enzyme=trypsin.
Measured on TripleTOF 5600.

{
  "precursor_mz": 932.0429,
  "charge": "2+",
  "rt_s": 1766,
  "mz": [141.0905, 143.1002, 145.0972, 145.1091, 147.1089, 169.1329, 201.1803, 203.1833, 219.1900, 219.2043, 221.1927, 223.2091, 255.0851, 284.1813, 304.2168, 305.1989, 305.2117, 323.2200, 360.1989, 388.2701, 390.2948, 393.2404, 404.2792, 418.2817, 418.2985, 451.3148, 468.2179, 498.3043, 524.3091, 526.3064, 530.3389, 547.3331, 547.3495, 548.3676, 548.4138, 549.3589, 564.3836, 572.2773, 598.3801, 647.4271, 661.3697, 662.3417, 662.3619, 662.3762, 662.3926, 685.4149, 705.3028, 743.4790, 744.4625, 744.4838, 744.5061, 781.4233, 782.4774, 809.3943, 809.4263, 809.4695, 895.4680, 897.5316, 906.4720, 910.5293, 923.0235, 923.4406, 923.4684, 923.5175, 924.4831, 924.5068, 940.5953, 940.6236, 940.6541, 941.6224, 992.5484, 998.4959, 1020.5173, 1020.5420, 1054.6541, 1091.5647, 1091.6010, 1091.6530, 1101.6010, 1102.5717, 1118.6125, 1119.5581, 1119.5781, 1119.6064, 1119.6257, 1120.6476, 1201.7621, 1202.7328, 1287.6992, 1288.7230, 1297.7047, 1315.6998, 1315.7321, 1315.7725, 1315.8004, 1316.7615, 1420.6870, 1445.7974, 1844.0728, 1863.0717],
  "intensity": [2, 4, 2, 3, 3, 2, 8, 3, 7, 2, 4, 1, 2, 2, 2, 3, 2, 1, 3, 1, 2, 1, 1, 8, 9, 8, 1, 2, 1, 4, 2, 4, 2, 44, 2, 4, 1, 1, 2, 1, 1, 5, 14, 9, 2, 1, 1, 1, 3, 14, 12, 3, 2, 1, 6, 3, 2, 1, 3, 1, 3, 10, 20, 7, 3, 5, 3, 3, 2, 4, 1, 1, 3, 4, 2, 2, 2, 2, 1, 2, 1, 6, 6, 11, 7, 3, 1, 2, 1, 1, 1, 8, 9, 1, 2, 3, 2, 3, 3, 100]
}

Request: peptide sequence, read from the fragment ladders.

The precursor m/z of 932.0429 at charge 2+ translates to a neutral mass of 1862.071 Da.

y series, C-terminal residue first, counted from water plus a proton (19.018):
y1 451.3148: +432.2970 = K(+304.21)
y2 548.3676: +97.0528 = P
y3 647.4271: +99.0595 = V
y4 744.4838: +97.0567 = P
y6 940.6236: +196.1398 = a gap consistent with P + V
y7 1054.6541: +114.0305 = N
y9 1316.7615: +262.1074 = a gap consistent with D + F
y10 1445.7974: +129.0359 = E
Subtracting the last y ion from MH+: 417.28 = L/I with the terminal +304.21

The b ions, taken from the N-terminus, build up from a proton (1.007):
b1 418.2985: +417.2912 = L/I with the terminal +304.21
b2 547.3331: +129.0346 = E
b3 662.3619: +115.0288 = D
b4 809.4263: +147.0644 = F
b5 923.4684: +114.0421 = N
b7 1119.6064: +196.1380 = a gap consistent with P + V
b9 1315.7321: +196.1257 = a gap consistent with P + V
MH+ less water exceeds the last b ion by 529.34, corresponding to a gap consistent with K(+304.21) + P

So far the sequence reads (+304.21)-LEDFN[196.1380 Da]PVPK(+304.21), with masses in place of the unread parts. L = Leu or Ile.

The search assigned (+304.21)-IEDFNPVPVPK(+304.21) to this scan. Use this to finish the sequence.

PV weighs 196.121, for the gap of 196.1380.
The whole peptide comes to 1862.076 Da, against 1862.071 measured.

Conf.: very strong, 99%
Assigned peaks: {"p": 1863.0717, "y(2)": 548.3676, "b(5)": 923.4684, "y(4)": 744.4838, "b(3)": 662.3619, "b(7)": 1119.6064, "b(1)": 418.2985, "b(9)": 1315.7321, "y(1)": 451.3148, "p-NH3 2+": 923.5175, "b(4)": 809.4263, "b(6)": 1020.5420, "b(2)": 547.3331, "y(10)": 1445.7974, "y(6)": 940.6236, "y(9)": 1316.7615, "p-H2O 2+": 923.0235, "y(7)": 1054.6541, "b(7)-NH3": 1102.5717, "whole tag": 305.2117, "a(7)": 1091.6010, "a(1)": 390.2948, "b(7)-H2O": 1101.6010, "b(9)-H2O": 1297.7047, "y(3)": 647.4271}